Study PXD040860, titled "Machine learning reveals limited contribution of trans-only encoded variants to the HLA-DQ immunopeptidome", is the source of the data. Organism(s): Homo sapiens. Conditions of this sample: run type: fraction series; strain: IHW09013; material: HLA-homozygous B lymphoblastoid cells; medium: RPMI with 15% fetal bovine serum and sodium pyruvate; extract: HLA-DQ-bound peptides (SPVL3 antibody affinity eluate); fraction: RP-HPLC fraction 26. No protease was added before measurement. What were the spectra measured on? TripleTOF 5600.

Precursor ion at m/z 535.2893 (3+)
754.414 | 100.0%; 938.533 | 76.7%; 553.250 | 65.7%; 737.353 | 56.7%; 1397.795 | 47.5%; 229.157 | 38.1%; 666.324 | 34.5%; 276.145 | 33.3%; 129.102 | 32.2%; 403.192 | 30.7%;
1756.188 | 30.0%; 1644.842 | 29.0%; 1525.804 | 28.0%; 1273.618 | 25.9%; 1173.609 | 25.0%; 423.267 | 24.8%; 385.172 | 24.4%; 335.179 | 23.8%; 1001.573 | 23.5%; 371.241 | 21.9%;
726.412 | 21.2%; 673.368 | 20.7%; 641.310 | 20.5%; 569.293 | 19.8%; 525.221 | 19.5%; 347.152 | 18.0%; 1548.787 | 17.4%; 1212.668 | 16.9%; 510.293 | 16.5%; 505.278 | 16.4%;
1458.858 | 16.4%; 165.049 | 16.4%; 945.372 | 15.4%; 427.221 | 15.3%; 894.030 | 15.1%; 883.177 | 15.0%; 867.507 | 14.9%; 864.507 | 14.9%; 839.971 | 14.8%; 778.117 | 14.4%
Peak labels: 335.179 -> y3 +KMG; 553.250 -> y5 +AM[Oxidation]; 666.324 -> y6 +L; 737.353 -> y7 +A; 641.310 -> b7; 754.414 -> b8 +L; 867.507 -> b9 +I; 938.533 -> b10 +A; 1397.795 -> b14; 673.368 -> y7-CH4SO; 726.412 -> a8; 385.172 -> int(PTEG); 569.293 -> int(PTEGAL)
First choice: GKPTEGALIALAM[Oxidation]KMG [likely] or GKPTEGALIALAMKM[Oxidation]G [unlikely]
From protein: Calcium-transporting ATPase type 2C member 1 (ATP2C1, P98194)